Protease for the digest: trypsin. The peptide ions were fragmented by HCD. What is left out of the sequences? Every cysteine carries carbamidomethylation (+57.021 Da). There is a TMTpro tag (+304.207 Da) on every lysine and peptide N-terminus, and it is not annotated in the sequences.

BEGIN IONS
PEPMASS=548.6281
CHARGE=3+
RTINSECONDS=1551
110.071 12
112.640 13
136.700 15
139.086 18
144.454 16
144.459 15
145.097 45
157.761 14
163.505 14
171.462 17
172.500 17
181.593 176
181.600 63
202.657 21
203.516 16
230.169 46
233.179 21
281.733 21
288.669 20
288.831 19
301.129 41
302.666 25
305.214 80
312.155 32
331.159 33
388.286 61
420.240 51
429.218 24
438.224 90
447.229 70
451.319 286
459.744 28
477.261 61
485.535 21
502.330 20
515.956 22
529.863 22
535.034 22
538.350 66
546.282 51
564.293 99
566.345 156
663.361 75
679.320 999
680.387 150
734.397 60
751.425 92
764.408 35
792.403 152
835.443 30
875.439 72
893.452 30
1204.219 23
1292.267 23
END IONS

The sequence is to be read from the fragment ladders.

In neutral form, the 3+ precursor at m/z 548.6281 has a mass of 1642.862 Da.

Here is the y series, read from the C-terminus and starting from water plus a proton (19.018):
y1 451.319: +432.301 = K(+304.21)
y2 566.345: +115.026 = D
y3 680.387: +114.042 = N
y4 751.425: +71.038 = A
Mass difference, last y ion to MH+: 892.44 = an unread stretch

b ladder as read from the N-terminus, with a proton (1.007) as the base:
b1 420.240: +419.233 = D with the terminal +304.21
b2 477.261: +57.021 = G
b3 564.293: +87.032 = S
b4 679.320: +115.027 = D
b5 792.403: +113.083 = L/I
b6 893.452: +101.049 = T

Match = DGSDITANDK, mass (calc.) = 1642.866 Da. The steps do not tell L from I, so the letters chosen there are not shown by the ladders.

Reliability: 0.99
Annotated peaks: y1+ at 451.319; y2+ at 566.345; y3+ at 680.387; y4+ at 751.425; b1+ at 420.240; b2+ at 477.261; b3+ at 564.293; b4+ at 679.320; b5+ at 792.403; b6+ at 893.452; y3-NH3+ at 663.361; y4-NH3+ at 734.397; y5-NH3+ at 835.443; b3-H2O+ at 546.282; b6-H2O+ at 875.439; a5+ at 764.408; cleaved tag at 305.214